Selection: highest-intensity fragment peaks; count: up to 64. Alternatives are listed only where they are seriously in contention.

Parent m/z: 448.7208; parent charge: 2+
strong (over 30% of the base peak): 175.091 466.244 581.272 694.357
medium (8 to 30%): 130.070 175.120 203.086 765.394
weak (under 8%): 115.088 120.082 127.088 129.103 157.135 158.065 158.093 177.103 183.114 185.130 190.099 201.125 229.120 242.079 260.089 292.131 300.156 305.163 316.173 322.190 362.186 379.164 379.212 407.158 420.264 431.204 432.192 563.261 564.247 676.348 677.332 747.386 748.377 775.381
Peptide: MAIDSGFR - secure, 99%
Modified residues: none
Formula: C38H61N11O12S
Calculated mass: 895.4222 Da
Precursor mass error: +5.4 ppm
Source protein: tRNA wybutosine-synthesizing protein 3 homolog (TYW3, Q6IPR3)
Protein positions: 121-128
Observed mass: 895.427 Da
Peak assignments:
466.244  y4
581.272  y5
175.091  a2
694.357  y6
765.394  y7
203.086  b2
175.120  y1
120.082  immonium F
379.212  y3
563.261  y5-H2O
564.247  y5-NH3
157.135  internal AI-CO
305.163  y2-NH3
158.093  y1-NH3
316.173  b3
362.186  y3-NH3
229.120  internal ID
201.125  internal ID-CO
677.332  y6-NH3
242.079  internal DSG-H2O
292.131  internal SGF
407.158  internal DSGF
676.348  y6-H2O
322.190  y2
747.386  y7-H2O
185.130  internal AI
300.156  internal AID
260.089  internal DSG

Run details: The biological material was derived from Homo sapiens. Peptides were fragmented with HCD.